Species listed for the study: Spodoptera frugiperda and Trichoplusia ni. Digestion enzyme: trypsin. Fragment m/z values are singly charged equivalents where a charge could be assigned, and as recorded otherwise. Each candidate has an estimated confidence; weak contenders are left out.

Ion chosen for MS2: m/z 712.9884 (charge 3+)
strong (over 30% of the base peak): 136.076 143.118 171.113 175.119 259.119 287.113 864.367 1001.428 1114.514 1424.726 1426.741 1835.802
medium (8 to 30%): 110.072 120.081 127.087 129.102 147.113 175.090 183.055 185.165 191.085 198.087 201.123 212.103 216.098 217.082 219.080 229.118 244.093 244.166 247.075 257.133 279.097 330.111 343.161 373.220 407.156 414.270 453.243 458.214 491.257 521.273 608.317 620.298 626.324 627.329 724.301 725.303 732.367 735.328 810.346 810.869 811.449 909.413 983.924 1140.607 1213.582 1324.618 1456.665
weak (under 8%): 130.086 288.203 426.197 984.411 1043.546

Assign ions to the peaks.
110.072 immonium H
136.076 immonium Y
143.118 a(2)
171.113 b(2)
175.119 y(1)
191.085 int MS-CO
198.087 int TN-H2O
216.098 int TN
217.082 int SE
219.080 int MS
244.093 int DQ
279.097 int YD
343.161 int DQV
407.156 int YDQ
491.257 y(4)
620.298 y(5)
735.328 y(6)
864.367 y(7)
983.924 y(16)^2
984.411 y(8)-NH3
1001.428 y(8)
1114.514 y(9)
1213.582 y(10)
1324.618 y(11)-NH3
1456.665 y(12)
1835.802 y(15)

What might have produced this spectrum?
VAMSEYDQVLHEDETTNR (prob. 99%)

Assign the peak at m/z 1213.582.
The peak at m/z 1213.582 comes from y(10), that is, the last 10 residues (VLHEDETTNR), charge 1+.